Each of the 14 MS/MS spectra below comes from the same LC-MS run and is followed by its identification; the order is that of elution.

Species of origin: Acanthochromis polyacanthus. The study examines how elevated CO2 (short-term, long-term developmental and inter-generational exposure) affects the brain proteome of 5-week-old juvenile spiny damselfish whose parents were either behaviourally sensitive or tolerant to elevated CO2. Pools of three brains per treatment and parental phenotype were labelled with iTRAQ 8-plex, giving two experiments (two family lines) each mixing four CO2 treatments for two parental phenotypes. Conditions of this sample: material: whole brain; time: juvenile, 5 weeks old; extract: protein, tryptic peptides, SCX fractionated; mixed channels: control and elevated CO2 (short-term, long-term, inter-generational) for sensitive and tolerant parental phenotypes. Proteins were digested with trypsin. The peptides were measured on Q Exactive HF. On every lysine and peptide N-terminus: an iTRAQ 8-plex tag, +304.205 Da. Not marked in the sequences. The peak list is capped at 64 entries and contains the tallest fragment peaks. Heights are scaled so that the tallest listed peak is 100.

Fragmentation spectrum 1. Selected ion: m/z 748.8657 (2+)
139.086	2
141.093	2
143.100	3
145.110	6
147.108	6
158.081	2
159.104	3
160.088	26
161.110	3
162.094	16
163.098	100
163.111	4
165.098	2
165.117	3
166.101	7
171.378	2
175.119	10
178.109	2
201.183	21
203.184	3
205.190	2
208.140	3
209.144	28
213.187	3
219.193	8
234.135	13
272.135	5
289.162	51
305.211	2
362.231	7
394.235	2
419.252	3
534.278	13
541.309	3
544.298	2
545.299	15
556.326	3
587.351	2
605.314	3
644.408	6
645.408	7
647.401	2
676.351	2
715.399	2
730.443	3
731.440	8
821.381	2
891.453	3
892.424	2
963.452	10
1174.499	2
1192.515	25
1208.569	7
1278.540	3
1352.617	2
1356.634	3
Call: GGDAASGATTDNR (prob. 99%)
Calculated monoisotopic mass: 1495.7170 Da | Share of listed intensity explained: 25%
Identified fragments: 175.12 y1, 289.16 y2, 821.38 y8, 892.42 y9, 963.45 y10, 362.23 b1, 419.25 b2, 534.28 b3, 605.31 b4, 676.35 b5, 891.45 b8, 1208.57 b11, 272.14 y2-NH3, 305.21 whole tag

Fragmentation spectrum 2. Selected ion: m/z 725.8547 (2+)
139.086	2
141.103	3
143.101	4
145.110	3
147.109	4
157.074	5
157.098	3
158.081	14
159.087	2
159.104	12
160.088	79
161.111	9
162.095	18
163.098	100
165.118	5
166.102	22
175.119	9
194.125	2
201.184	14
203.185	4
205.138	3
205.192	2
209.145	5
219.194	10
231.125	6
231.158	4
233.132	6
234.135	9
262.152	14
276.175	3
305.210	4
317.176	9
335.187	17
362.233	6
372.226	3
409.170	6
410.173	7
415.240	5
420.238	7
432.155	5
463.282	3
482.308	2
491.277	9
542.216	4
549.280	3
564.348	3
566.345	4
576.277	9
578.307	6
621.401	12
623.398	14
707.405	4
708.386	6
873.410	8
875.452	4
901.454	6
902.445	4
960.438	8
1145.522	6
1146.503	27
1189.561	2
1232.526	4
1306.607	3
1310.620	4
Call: GESPAEGAGESR (prob. 90%)
Calculated monoisotopic mass: 1449.7003 Da | Share of listed intensity explained: 13%
Identified fragments: 175.12 y1, 262.15 y2, 576.28 y6, 873.41 y9, 960.44 y10, 362.23 b1, 491.28 b2, 578.31 b3, 875.45 b6, 1189.56 b10, 463.28 a2

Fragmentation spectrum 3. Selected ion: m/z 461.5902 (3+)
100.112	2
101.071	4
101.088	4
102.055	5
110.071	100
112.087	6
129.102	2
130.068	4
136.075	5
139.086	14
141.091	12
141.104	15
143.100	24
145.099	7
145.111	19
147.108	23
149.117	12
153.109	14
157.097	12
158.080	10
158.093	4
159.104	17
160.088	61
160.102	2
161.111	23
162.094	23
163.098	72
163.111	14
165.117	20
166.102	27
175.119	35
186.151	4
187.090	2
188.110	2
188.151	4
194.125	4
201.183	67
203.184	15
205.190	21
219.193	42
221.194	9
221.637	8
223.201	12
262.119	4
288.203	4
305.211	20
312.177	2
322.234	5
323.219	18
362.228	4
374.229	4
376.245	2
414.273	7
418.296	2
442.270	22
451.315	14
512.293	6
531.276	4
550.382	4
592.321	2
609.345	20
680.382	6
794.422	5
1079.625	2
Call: HFNAPSHIR (prob. 99%)
Calculated monoisotopic mass: 1381.7522 Da | Share of listed intensity explained: 26%
Identified fragments: 175.12 y1, 288.20 y2, 512.29 y4, 609.35 y5, 680.38 y6, 794.42 y7, 442.27 b1, 221.64 b1 2+, 158.09 y1-NH3, 592.32 y5-NH3, 414.27 a1, 110.07 immonium H, 112.09 immonium R-NH3, 305.21 whole tag

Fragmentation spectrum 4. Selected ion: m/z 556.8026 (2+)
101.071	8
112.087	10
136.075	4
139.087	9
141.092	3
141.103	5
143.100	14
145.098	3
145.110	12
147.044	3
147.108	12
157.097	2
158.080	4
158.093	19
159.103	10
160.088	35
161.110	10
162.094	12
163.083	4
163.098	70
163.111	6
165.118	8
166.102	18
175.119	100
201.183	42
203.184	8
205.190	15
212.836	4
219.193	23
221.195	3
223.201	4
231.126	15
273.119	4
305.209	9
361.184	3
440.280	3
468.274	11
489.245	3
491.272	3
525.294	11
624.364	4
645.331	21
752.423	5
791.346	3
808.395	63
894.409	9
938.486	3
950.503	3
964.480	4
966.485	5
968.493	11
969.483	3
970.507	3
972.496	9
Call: YGVQADR (prob. 98%)
Calculated monoisotopic mass: 1111.5929 Da | Share of listed intensity explained: 31%
Identified fragments: 175.12 y1, 361.18 y3, 489.25 y4, 645.33 y6, 468.27 b1, 525.29 b2, 624.36 b3, 752.42 b4, 938.49 b6, 158.09 y1-NH3, 273.12 y2-NH3, 440.28 a1, 101.07 immonium Q, 112.09 immonium R-NH3, 136.08 immonium Y

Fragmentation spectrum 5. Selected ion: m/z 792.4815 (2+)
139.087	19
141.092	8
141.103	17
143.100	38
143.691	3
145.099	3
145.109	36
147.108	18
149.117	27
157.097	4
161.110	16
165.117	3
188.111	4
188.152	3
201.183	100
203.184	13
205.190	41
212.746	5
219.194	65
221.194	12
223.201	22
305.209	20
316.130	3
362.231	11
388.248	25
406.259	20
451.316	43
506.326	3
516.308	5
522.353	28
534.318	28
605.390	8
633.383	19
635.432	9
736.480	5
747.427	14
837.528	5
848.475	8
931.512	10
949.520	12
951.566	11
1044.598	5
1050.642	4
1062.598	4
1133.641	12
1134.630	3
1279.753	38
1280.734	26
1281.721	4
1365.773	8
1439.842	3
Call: TQVNTTIAK (prob. 99%)
Calculated monoisotopic mass: 1582.9504 Da | Share of listed intensity explained: 32%
Identified fragments: 451.32 y1, 522.35 y2, 635.43 y3, 736.48 y4, 837.53 y5, 951.57 y6, 1050.64 y7, 406.26 b1, 534.32 b2, 633.38 b3, 747.43 b4, 848.48 b5, 949.52 b6, 1062.60 b7, 1133.64 b8, 516.31 b2-H2O, 931.51 b6-H2O, 1044.60 b7-H2O, 506.33 a2, 605.39 a3, 305.21 whole tag

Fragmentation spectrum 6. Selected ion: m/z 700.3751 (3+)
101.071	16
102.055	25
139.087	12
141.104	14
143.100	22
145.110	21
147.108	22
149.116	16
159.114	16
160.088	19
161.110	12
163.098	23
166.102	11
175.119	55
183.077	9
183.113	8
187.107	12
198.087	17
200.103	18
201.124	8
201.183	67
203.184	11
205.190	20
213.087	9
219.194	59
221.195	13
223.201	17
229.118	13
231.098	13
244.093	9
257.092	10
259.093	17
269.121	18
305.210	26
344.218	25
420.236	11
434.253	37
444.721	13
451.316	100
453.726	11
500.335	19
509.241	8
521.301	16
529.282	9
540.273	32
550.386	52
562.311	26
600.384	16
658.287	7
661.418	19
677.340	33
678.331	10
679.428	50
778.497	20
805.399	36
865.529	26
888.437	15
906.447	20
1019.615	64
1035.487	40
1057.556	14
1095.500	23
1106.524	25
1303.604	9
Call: EQDQTEAQSVEVK (prob. 99%)
Calculated monoisotopic mass: 2098.1004 Da | Share of listed intensity explained: 40%
Identified fragments: 451.32 y1, 550.39 y2, 679.43 y3, 778.50 y4, 865.53 y5, 434.25 b1, 562.31 b2, 677.34 b3, 805.40 b4, 906.45 b5, 1035.49 b6, 1106.52 b7, 661.42 y3-H2O, 888.44 b5-H2O, 1303.60 b9-H2O, 101.07 immonium Q, 102.06 immonium E, 305.21 whole tag

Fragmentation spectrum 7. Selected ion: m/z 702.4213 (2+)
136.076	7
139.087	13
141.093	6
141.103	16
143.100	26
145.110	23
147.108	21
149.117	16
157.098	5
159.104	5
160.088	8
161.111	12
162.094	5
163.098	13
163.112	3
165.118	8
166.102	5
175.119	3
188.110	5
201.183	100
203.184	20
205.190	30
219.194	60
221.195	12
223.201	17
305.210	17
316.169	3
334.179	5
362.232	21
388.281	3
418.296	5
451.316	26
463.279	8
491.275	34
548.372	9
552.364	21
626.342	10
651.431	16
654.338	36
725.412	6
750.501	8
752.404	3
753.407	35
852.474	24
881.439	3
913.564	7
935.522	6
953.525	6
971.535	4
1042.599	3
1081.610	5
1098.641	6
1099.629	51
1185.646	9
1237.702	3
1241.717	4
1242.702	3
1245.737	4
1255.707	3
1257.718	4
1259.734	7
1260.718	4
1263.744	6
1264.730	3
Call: GEYVVTK (prob. 99%)
Calculated monoisotopic mass: 1402.8281 Da | Share of listed intensity explained: 33%
Identified fragments: 451.32 y1, 552.36 y2, 651.43 y3, 750.50 y4, 913.56 y5, 1042.60 y6, 362.23 b1, 491.28 b2, 654.34 b3, 753.41 b4, 852.47 b5, 953.53 b6, 463.28 a2, 626.34 a3, 725.41 a4, 136.08 immonium Y, 305.21 whole tag

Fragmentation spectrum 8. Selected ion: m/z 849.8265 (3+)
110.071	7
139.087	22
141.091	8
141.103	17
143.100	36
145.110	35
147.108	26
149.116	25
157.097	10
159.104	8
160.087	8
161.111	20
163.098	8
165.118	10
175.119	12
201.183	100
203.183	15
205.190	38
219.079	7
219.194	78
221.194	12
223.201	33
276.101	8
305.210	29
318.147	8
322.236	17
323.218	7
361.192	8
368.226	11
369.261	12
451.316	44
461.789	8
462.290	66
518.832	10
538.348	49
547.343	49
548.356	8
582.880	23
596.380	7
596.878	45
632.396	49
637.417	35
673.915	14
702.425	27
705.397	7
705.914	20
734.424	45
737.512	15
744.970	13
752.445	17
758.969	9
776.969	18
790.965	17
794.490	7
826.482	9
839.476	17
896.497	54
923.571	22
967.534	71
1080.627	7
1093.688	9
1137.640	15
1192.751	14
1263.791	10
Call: KADIGVAM(ox)GIAGSDVSK (prob. 99%)
Calculated monoisotopic mass: 2546.4506 Da | Share of listed intensity explained: 52%
Identified fragments: 451.32 y1, 538.35 y2, 637.42 y3, 752.45 y4, 839.48 y5, 896.50 y6, 967.53 y7, 1080.63 y8, 1137.64 y9, 737.51 b1, 369.26 b1 2+, 923.57 b3, 462.29 b3 2+, 518.83 b4 2+, 1093.69 b5, 547.34 b5 2+, 1192.75 b6, 596.88 b6 2+, 1263.79 b7, 632.40 b7 2+, 705.91 b8 2+, 734.42 b9 2+, 790.97 b10 2+, 826.48 b11 2+, 157.10 internal GV, 219.08 internal AM(ox), 276.10 internal AM(ox)G, 318.15 internal VAM(ox), 305.21 whole tag

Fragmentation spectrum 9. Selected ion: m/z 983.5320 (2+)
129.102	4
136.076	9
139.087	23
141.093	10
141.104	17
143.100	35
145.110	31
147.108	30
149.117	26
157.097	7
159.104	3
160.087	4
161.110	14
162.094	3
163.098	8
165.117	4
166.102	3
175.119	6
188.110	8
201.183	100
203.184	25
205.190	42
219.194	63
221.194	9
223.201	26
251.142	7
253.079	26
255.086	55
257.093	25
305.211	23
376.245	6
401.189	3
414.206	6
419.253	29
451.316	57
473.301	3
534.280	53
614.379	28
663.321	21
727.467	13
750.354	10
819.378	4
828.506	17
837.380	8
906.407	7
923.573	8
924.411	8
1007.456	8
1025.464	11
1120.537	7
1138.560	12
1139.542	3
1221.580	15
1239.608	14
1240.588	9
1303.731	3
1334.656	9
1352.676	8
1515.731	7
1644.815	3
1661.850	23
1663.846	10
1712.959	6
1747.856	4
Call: NDESSSTLTLYK (prob. 99%)
Calculated monoisotopic mass: 1965.0516 Da | Share of listed intensity explained: 36%
Identified fragments: 451.32 y1, 614.38 y2, 727.47 y3, 828.51 y4, 1303.73 y9, 419.25 b1, 534.28 b2, 663.32 b3, 750.35 b4, 837.38 b5, 924.41 b6, 1025.46 b7, 1138.56 b8, 1239.61 b9, 1352.68 b10, 1515.73 b11, 923.57 y5-H2O, 819.38 b5-H2O, 906.41 b6-H2O, 1007.46 b7-H2O, 1120.54 b8-H2O, 1221.58 b9-H2O, 1334.66 b10-H2O, 136.08 immonium Y, 305.21 whole tag

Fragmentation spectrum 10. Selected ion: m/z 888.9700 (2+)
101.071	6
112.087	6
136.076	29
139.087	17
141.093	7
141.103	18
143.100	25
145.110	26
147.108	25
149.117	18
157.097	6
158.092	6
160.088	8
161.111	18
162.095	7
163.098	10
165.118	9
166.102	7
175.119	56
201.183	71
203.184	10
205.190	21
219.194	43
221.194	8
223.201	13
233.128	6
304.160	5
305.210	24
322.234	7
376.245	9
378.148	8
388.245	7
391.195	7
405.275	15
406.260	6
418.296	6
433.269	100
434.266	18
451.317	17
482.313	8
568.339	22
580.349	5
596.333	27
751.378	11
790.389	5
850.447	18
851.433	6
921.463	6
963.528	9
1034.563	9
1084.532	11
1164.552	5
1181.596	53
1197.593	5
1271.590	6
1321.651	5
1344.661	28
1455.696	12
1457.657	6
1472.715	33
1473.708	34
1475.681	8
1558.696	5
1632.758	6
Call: QYPYNNLYLER (prob. 90%)
Calculated monoisotopic mass: 1775.9149 Da | Share of listed intensity explained: 39%
Identified fragments: 175.12 y1, 304.16 y2, 921.46 y7, 1181.60 y9, 1344.66 y10, 433.27 b1, 596.33 b2, 1084.53 b6, 158.09 y1-NH3, 1164.55 y9-NH3, 405.28 a1, 568.34 a2, 391.20 internal NLY, 101.07 immonium Q, 112.09 immonium R-NH3, 136.08 immonium Y, 305.21 whole tag
Further peaks fit a co-eluting peptide: ETSEVLAYDTTQTQDVEK (3+, m/z 889.12): 451.32 y1, 751.38 b4, 850.45 b5, 963.53 b6, 1034.56 b7

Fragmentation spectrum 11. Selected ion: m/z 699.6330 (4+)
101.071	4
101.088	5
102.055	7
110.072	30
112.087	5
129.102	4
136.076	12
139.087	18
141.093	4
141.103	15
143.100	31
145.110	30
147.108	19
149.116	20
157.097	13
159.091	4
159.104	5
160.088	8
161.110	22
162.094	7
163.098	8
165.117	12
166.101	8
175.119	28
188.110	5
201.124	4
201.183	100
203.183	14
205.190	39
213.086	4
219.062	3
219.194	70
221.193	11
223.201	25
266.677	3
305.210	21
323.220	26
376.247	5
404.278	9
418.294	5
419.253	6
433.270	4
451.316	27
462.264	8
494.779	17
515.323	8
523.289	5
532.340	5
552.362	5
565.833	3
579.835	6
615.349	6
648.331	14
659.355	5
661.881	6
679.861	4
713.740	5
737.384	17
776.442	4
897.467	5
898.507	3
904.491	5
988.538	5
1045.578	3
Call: ARPFPDGLAEDIEKGEVTSR (prob. 99%)
Calculated monoisotopic mass: 2794.5075 Da | Share of listed intensity explained: 21%
Identified fragments: 175.12 y1, 462.26 y4, 648.33 y6, 661.88 y9 2+, 904.49 y14 2+, 376.25 b1, 532.34 b2, 266.68 b2 2+, 988.54 b6, 494.78 b6 2+, 1045.58 b7, 523.29 b7 2+, 579.84 b8 2+, 615.35 b9 2+, 679.86 b10 2+, 737.38 b11 2+, 515.32 b2-NH3, 102.06 immonium E, 112.09 immonium R-NH3, 305.21 whole tag

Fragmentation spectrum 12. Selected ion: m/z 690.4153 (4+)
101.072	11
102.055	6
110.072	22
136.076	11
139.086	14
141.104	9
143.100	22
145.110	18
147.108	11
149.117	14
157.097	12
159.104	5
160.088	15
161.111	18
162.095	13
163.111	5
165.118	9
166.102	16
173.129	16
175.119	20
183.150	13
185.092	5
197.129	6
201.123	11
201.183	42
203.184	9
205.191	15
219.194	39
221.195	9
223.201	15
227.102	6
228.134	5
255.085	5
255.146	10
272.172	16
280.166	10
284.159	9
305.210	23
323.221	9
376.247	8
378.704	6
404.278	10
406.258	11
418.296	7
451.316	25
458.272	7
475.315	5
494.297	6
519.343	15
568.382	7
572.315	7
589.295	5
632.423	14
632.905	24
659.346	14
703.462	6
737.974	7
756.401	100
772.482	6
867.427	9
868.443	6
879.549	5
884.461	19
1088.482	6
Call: TILAKEPISLTVQPSNSVPR (prob. 99%)
Calculated monoisotopic mass: 2757.6214 Da | Share of listed intensity explained: 41%
Identified fragments: 175.12 y1, 272.17 y2, 458.27 y4, 572.32 y5, 659.35 y6, 756.40 y7, 378.70 y7 2+, 884.46 y8, 406.26 b1, 519.34 b2, 632.42 b3, 703.46 b4, 568.38 b5 2+, 632.91 b6 2+, 737.97 b8 2+, 255.15 y2-NH3, 867.43 y8-NH3, 772.48 b9-H2O 2+, 879.55 b11-H2O 2+, 284.16 internal SVP, 101.07 immonium Q, 102.06 immonium E, 305.21 whole tag

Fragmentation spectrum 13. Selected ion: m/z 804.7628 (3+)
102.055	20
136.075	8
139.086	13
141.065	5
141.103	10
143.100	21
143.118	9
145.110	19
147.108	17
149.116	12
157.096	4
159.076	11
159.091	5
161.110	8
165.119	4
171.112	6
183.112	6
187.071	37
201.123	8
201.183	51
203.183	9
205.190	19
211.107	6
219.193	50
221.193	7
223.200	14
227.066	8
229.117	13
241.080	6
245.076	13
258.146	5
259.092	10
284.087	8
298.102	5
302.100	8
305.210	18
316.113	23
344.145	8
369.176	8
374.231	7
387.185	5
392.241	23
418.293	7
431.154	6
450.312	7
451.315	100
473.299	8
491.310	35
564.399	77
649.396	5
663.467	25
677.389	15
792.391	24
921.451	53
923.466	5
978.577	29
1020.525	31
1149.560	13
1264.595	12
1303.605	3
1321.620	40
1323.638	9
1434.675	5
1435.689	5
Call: SVWDEVEDGIGEEVLK (prob. 99%)
Calculated monoisotopic mass: 2411.2681 Da | Share of listed intensity explained: 64%
Identified fragments: 451.32 y1, 564.40 y2, 663.47 y3, 978.58 y6, 392.24 b1, 491.31 b2, 677.39 b3, 921.45 b5, 1020.53 b6, 1149.56 b7, 1264.60 b8, 1321.62 b9, 473.30 b2-H2O, 1303.61 b9-H2O, 649.40 a3, 143.12 internal GI-CO, 159.08 internal GE-CO, 171.11 internal GI, 187.07 internal GE, 201.12 internal EV-CO, 211.11 internal EV-H2O, 227.07 internal DE-H2O, 229.12 internal EV, 241.08 internal EE-H2O, 245.08 internal DE, 259.09 internal EE, 298.10 internal GEE-H2O, 316.11 internal GEE, 344.15 internal DEV, 431.15 internal WDE, 102.06 immonium E, 159.09 immonium W, 305.21 whole tag

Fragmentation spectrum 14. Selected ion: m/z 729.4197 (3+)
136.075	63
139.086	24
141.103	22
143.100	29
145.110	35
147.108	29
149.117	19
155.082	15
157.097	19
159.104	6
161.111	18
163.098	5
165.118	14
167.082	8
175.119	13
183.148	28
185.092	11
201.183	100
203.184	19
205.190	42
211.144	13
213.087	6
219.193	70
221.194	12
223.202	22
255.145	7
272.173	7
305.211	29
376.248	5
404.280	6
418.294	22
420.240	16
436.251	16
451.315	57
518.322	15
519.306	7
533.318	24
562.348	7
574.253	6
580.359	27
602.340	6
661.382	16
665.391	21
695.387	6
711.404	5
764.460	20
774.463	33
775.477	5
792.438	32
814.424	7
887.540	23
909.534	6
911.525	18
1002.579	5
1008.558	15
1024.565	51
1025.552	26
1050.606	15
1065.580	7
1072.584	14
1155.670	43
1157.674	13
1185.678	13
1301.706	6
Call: NVFVFPGIPSLMEK (prob. 90%)
Calculated monoisotopic mass: 2185.2431 Da | Share of listed intensity explained: 16%
Identified fragments: 451.32 y1, 580.36 y2, 711.40 y3, 1008.56 y6, 518.32 b2, 665.39 b3, 764.46 b4, 911.53 b5, 562.35 y2-H2O, 305.21 whole tag